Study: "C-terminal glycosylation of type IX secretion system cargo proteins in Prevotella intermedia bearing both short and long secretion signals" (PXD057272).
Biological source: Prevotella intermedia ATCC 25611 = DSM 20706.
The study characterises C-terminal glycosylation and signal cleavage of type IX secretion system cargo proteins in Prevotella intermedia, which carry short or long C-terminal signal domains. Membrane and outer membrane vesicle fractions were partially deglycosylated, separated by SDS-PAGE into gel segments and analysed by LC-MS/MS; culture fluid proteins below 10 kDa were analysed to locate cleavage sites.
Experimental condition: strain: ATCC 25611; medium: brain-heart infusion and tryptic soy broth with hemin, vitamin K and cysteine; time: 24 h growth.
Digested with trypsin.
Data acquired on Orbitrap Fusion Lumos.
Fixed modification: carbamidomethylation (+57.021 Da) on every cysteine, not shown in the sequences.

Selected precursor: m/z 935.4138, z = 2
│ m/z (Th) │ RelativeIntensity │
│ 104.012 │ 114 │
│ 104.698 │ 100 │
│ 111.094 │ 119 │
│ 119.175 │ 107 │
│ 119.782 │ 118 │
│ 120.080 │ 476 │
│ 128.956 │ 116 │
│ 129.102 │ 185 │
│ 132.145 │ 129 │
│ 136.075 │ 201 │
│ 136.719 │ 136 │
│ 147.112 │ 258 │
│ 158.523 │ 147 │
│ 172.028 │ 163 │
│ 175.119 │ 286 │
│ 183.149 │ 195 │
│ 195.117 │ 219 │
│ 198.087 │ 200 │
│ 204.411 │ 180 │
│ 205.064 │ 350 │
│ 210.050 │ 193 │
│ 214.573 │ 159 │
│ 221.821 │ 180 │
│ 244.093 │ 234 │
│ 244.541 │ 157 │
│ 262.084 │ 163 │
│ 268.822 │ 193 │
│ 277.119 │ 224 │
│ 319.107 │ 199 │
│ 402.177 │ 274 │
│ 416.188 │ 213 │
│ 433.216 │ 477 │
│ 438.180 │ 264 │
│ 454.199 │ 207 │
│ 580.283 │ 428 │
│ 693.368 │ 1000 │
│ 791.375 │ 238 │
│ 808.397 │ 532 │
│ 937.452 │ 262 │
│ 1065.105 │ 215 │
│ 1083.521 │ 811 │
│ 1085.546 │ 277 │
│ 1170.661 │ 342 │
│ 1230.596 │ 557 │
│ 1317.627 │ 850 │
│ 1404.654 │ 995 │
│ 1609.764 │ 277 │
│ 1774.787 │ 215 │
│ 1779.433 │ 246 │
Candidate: M(+15.99)GGGFSSFFQDLFGGGSR
How sure: very high, 99%
Modified residues: oxidation on M1
Elemental formula: C83H116N22O26S
Monoisotopic mass: 1868.8152 Da
Precursor error: -1.1 ppm
Explained intensity: 58%
Bonds covered: 12 of 17
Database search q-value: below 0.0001
Order not fixed by the main ion series: M1-G2, F9-Q10, G14-S17
Peak labels:
120.080 imm(F)
175.119 y(1)
198.087 b(3)-CH4SO
205.064 b(2)
244.093 internal QD
262.084 b(3)
319.107 b(4)
402.177 b(5)-CH4SO
416.188 y(5)-NH3
433.216 y(5)
580.283 y(6)
693.368 y(7)
791.375 y(8)-NH3
808.397 y(8)
1083.521 y(10)
1230.596 y(11)
1317.627 y(12)
1404.654 y(13)